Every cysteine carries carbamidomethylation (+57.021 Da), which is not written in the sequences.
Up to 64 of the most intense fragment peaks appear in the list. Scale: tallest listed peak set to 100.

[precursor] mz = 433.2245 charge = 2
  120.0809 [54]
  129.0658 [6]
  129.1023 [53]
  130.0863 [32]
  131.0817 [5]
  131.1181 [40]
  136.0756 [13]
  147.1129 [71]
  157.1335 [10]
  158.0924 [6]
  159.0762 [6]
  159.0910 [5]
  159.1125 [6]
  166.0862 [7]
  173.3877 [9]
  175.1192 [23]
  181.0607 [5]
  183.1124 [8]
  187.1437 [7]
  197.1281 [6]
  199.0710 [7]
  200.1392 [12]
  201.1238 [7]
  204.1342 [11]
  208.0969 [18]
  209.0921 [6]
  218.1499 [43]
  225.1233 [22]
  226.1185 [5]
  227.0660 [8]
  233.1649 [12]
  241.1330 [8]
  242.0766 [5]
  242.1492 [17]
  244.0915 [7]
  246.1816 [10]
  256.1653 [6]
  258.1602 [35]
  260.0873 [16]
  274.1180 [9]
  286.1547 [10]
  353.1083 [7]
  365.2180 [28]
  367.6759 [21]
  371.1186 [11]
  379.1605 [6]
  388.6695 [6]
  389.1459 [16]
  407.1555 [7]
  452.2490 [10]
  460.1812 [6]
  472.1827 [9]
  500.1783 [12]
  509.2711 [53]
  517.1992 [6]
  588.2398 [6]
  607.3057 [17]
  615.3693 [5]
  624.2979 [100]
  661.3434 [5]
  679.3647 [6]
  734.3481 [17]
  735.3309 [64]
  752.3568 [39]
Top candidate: IQDGSFAK - 99%
Mods: none | Formula: C38H60N10O13 | Matched intensity: 62% | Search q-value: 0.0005
Ions assigned:
  120.0809 [54] <imm. F>
  129.0658 [6] <?>
  129.1023 [53] <y1-18>
  130.0863 [32] <y1-17>
  131.0817 [5] <?>
  131.1181 [40] <?>
  136.0756 [13] <?>
  147.1129 [71] <y1>
  157.1335 [10] <?>
  158.0924 [6] <?>
  159.0762 [6] <?>
  159.0910 [5] <?>
  159.1125 [6] <?>
  166.0862 [7] <?>
  173.3877 [9] <?>
  175.1192 [23] <?>
  181.0607 [5] <?>
  183.1124 [8] <?>
  187.1437 [7] <?>
  197.1281 [6] <?>
  199.0710 [7] <?>
  200.1392 [12] <y2-18>
  201.1238 [7] <y2-17>
  204.1342 [11] <?>
  208.0969 [18] <?>
  209.0921 [6] <?>
  218.1499 [43] <y2>
  225.1233 [22] <b2-17>
  226.1185 [5] <?>
  227.0660 [8] <?>
  233.1649 [12] <?>
  241.1330 [8] <?>
  242.0766 [5] <internal DGS-18>
  242.1492 [17] <b2>
  244.0915 [7] <internal QD>
  246.1816 [10] <?>
  256.1653 [6] <?>
  258.1602 [35] <?>
  260.0873 [16] <internal DGS>
  274.1180 [9] <?>
  286.1547 [10] <?>
  353.1083 [7] <?>
  365.2180 [28] <y3>
  367.6759 [21] <y7-18(2+)>
  371.1186 [11] <?>
  379.1605 [6] <?>
  388.6695 [6] <?>
  389.1459 [16] <?>
  407.1555 [7] <internal DGSF>
  452.2490 [10] <y4>
  460.1812 [6] <?>
  472.1827 [9] <?>
  500.1783 [12] <?>
  509.2711 [53] <y5>
  517.1992 [6] <?>
  588.2398 [6] <?>
  607.3057 [17] <?>
  615.3693 [5] <?>
  624.2979 [100] <y6>
  661.3434 [5] <?>
  679.3647 [6] <?>
  734.3481 [17] <y7-18>
  735.3309 [64] <y7-17>
  752.3568 [39] <y7>

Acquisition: Proteins were digested with trypsin. Run on Orbitrap Fusion, fragmented with HCD.